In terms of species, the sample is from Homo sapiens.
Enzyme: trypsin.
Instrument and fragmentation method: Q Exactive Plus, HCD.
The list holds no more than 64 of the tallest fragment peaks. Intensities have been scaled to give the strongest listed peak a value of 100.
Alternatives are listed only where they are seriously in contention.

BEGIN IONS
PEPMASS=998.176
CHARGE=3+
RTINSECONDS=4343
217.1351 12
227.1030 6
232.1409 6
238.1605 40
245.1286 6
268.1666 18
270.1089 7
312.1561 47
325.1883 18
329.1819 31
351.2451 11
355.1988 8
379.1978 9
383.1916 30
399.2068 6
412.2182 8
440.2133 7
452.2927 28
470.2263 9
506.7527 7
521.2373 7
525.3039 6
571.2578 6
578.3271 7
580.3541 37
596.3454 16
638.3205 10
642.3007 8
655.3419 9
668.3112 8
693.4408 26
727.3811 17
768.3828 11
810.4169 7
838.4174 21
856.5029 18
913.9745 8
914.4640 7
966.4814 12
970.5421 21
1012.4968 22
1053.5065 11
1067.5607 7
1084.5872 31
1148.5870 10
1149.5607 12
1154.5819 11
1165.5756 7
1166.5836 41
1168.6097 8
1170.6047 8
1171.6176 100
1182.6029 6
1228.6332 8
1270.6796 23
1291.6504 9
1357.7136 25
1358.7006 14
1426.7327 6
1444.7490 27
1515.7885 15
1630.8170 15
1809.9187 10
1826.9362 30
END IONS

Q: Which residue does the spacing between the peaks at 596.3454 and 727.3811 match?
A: The step is 131.0357; methionine (M) has residue mass 131.0405 and matches it.

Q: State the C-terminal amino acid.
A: The residue is arginine (R).

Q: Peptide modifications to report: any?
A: Yep: a heavy SILAC label on R29.

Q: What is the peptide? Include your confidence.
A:
1. TVQPVAMGPDGLPVDASSVSNNYIQTLGR(+6.02) (99%)

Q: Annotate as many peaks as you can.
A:
238.16	y2
351.25	y3
452.29	y4
580.35	y5
693.44	y6
856.50	y7
970.54	y8
1084.59	y9
1171.62	y10
1270.68	y11
1357.71	y12
1444.75	y13
1515.79	y14
1630.82	y15
1826.94	y17
913.97	y17(2+)
329.18	b3
525.30	b5
596.35	b6
727.38	b7
1053.51	b11
1166.58	b12
1067.56	y9-NH3
1154.58	y10-NH3
1426.73	y13-H2O
1809.92	y17-NH3
312.16	b3-NH3
578.33	b6-H2O
1148.59	b12-H2O
1149.56	b12-NH3
268.17	internal PVA
270.11	internal GPD
325.19	internal VQP
383.19	internal PDGL
399.21	internal PVAM
470.23	internal PVDAS

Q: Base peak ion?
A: The peak at m/z 1171.6176 comes from y10, that is, the last 10 residues (SNNYIQTLGR), charge 1+.

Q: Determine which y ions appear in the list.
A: y2, y3, y4, y5, y6, y7, y8, y9, y10, y11, y12, y13, y14, y15 and y17.